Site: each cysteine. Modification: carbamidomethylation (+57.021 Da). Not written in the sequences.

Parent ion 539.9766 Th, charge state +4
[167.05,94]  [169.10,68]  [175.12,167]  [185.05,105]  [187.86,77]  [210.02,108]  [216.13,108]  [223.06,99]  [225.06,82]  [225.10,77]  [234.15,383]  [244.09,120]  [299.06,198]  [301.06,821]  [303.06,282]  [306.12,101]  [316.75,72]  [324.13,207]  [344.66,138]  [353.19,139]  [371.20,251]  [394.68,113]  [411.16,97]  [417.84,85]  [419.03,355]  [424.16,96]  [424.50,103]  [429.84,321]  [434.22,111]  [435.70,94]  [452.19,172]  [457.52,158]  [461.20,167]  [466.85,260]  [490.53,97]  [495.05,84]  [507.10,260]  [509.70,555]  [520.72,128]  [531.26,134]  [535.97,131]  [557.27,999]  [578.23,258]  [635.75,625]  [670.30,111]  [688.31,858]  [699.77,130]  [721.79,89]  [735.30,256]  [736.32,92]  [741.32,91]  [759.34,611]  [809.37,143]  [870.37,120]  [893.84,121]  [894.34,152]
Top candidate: DDDRGMGRN(+0.98)HDQAMGEHSK 95%
Chemical formula: C82H129N31O34S2; Calculated mass: 2155.8760 Da; Matched intensity: 62%; Observed mass: 2155.877 Da; Residues whose order the peaks leave open: D1-R8, G15-E16, S18-K19
Marked peaks:
y5 557.27
y6 688.31
b11 2+ 635.75
y7 759.34
b9 2+ 509.70
y2 234.15
b12 3+ 466.85
b10 2+ 578.23
b13 2+ 735.30
y3 371.20
internal-GEH 324.13
b8 2+ 452.19
b16 2+ isotope 894.34
y3-H2O 353.19
y6 2+ 344.66
b12 2+ 699.77
b16 2+ 893.84
internal-DQ 244.09
y8-NH3 870.37
y6-H2O 670.30
y2-H2O 216.13
b11 3+ isotope 424.50
internal-GEH-H2O 306.12
b13 3+ 490.53
internal-GEHS 411.16
b11 3+ 424.16
y8-NH3 2+ 435.70
y7-H2O 741.32
internal-HS 225.10

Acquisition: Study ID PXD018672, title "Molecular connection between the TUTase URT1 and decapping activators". Taxonomy: Arabidopsis thaliana. For digestion, trypsin was used.